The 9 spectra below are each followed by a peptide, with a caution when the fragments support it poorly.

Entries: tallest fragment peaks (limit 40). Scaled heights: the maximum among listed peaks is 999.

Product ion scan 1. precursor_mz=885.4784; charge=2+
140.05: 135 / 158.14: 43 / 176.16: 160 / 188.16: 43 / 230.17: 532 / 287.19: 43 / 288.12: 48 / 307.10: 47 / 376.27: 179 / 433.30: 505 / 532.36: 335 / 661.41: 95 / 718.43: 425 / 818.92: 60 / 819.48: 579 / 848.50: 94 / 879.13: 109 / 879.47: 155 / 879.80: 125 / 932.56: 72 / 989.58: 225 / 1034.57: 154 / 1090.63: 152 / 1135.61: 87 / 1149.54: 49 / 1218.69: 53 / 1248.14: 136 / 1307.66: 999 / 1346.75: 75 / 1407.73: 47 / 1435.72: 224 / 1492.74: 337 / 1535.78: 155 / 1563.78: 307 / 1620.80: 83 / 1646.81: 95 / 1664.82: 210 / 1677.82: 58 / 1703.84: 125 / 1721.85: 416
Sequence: unknown

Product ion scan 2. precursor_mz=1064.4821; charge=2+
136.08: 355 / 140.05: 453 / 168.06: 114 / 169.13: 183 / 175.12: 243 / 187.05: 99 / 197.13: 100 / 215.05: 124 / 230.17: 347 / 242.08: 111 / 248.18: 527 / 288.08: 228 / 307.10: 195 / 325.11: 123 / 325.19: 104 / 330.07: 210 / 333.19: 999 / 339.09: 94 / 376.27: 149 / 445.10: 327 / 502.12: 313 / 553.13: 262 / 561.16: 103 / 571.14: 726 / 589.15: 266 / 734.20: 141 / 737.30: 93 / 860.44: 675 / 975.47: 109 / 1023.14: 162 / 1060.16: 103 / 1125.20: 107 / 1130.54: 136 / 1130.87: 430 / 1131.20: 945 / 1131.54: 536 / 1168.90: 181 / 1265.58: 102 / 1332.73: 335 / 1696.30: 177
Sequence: no peptide assigned

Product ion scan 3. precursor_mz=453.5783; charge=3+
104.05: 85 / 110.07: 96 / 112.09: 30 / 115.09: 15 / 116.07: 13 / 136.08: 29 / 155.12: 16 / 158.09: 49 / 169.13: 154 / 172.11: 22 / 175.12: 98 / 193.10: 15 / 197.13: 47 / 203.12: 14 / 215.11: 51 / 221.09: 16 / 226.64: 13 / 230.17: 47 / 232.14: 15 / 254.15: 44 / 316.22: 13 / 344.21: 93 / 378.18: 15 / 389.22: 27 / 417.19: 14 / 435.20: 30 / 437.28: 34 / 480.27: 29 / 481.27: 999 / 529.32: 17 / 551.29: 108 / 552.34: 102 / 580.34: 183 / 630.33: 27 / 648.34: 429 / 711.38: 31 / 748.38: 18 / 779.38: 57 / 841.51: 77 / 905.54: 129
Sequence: (+229.16)-GGHVMPVGYGR - 99%
Monoisotopic mass: 1357.7128 Da | Share of listed intensity explained: 86% | Organism: Nematostella vectensis
Fragment ions: {"b3": 481.27, "y6": 648.34, "b4": 580.34, "PV-CO internal": 169.13, "y5": 551.29, "a4": 552.34, "y1": 175.12, "immonium H": 110.07, "b2": 344.21, "immonium M": 104.05, "y7": 779.38, "y2-NH3": 215.11, "y1-NH3": 158.09, "PV internal": 197.13, "tag ion": 230.17, "PVG internal": 254.15, "b5": 711.38, "immonium R-NH3": 112.09, "y4-NH3": 435.20, "immonium Y": 136.08, "GY internal": 221.09, "y3-NH3": 378.18, "GY-CO internal": 193.10, "y2": 232.14, "a2": 316.22}

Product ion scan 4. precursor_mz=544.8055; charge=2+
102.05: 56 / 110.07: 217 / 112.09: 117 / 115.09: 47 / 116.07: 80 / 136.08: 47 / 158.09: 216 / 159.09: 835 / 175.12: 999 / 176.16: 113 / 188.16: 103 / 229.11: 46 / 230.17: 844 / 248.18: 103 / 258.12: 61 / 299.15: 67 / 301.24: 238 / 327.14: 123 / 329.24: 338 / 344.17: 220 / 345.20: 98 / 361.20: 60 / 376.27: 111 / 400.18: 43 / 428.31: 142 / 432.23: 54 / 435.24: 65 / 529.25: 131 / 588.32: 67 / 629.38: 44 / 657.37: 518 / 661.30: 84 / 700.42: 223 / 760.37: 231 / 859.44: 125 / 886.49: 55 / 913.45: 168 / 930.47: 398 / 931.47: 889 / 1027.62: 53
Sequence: (+229.16)-VVDNAWR - 65%
Fragment ions: {"y1": 175.12, "tag ion": 230.17, "immonium W": 159.09, "b4": 657.37, "b1": 329.24, "a1": 301.24, "y6": 760.37, "y2-NH3": 344.17, "y1-NH3": 158.09, "b2": 428.31, "y4-NH3": 529.25, "immonium R-NH3": 112.09, "y5": 661.30, "AW internal": 258.12, "y2": 361.20, "y3": 432.23, "a4": 629.38, "VDNA internal": 400.18}

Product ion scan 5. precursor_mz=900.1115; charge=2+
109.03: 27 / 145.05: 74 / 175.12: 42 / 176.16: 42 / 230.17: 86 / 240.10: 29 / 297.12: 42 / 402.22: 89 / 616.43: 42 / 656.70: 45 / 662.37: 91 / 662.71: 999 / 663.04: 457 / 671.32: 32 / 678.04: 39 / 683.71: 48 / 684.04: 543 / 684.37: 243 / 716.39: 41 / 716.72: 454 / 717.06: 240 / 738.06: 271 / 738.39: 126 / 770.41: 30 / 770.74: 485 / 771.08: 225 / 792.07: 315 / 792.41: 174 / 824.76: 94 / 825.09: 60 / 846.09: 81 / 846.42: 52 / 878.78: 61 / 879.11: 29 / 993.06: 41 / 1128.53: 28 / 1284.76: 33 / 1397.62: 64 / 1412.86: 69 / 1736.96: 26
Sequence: not identified

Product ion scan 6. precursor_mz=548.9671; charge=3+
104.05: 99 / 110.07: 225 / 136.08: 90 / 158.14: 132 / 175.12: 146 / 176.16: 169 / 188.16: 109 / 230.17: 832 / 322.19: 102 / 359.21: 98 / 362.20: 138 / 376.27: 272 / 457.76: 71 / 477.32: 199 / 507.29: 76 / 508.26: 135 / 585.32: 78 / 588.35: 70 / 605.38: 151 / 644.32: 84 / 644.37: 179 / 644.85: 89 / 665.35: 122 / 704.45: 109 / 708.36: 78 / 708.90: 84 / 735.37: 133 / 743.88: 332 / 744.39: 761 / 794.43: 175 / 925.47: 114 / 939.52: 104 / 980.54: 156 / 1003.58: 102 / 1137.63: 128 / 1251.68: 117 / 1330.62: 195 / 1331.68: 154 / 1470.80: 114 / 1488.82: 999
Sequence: (+229.16)-YDK(+229.16)DEC(+57.02)K(+229.16) - 30%
Fragment ions: {"tag ion": 230.17, "y1": 376.27, "b4": 980.54, "b2": 508.26, "y5": 1137.63, "y3": 665.35, "immonium Y": 136.08}

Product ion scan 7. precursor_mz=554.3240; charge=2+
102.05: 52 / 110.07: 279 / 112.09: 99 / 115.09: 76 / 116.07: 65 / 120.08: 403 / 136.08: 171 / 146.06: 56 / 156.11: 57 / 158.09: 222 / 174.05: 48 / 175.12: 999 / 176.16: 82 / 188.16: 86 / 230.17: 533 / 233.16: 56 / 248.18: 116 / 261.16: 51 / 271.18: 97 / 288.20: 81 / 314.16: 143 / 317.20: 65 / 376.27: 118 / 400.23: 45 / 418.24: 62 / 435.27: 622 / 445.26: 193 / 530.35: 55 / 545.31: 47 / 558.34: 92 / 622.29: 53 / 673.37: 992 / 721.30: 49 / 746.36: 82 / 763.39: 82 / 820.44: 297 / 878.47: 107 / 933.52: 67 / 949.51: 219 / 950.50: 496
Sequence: (+229.16)-SQIDFLR - 45%; alternatively (+229.16)-SQLDFLR - 45%
Fragment ions (top candidate): {"y1": 175.12, "b4": 673.37, "y3": 435.27, "tag ion": 230.17, "immonium F": 120.08, "b5": 820.44, "y1-NH3": 158.09, "b2": 445.26, "immonium R-NH3": 112.09, "y2-NH3": 271.18, "b3": 558.34, "y2": 288.20, "b6": 933.52, "b1": 317.20, "y3-NH3": 418.24, "FL-CO internal": 233.16, "a3": 530.35, "FL internal": 261.16, "parent-H2O++": 545.31}

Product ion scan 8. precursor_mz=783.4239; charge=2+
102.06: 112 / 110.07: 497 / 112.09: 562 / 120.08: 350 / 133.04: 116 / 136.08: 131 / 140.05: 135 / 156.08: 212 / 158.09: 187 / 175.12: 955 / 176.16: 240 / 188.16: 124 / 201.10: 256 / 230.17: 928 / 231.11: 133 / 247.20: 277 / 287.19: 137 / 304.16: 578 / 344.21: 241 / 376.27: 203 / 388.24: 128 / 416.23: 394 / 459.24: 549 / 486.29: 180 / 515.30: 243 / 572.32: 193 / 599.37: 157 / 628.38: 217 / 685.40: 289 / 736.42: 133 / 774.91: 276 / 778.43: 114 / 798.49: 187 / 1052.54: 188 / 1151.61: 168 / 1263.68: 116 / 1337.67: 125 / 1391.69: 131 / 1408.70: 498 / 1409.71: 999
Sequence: (+229.16)-GEVLGLTSFEER - 98%
Monoisotopic mass: 1564.8300 Da | Share of listed intensity explained: 45% | Organism: Nematostella vectensis
Fragment ions: {"y1": 175.12, "tag ion": 230.17, "y2": 304.16, "immonium R-NH3": 112.09, "b2": 416.23, "immonium F": 120.08, "b5": 685.40, "b3": 515.30, "b4": 628.38, "y1-NH3": 158.09, "b6": 798.49, "b1": 287.19, "a2": 388.24, "immonium E": 102.06}

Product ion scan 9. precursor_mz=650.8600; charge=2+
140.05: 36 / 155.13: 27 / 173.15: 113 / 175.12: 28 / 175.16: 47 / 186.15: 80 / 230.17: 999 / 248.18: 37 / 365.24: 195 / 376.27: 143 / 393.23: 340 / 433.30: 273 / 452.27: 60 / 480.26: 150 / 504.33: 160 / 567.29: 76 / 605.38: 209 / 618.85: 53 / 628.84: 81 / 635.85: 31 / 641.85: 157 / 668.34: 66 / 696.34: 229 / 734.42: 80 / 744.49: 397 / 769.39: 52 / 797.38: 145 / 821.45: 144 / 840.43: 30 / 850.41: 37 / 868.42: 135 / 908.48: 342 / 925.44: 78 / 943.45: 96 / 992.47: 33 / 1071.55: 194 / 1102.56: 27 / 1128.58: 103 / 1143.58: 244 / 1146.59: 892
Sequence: (+229.16)-YSSQTEK(+229.16) - 40%
Fragment ions: {"tag ion": 230.17, "y6": 908.48, "b1": 393.23, "a1": 365.24, "parent-H2O++": 641.85, "b2": 480.26, "y5": 821.45, "y1": 376.27, "y4": 734.42, "b6": 925.44, "b3": 567.29, "a2": 452.27}

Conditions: This one is from Nematostella vectensis. Enzyme: trypsin. Note that the instrument was Q Exactive.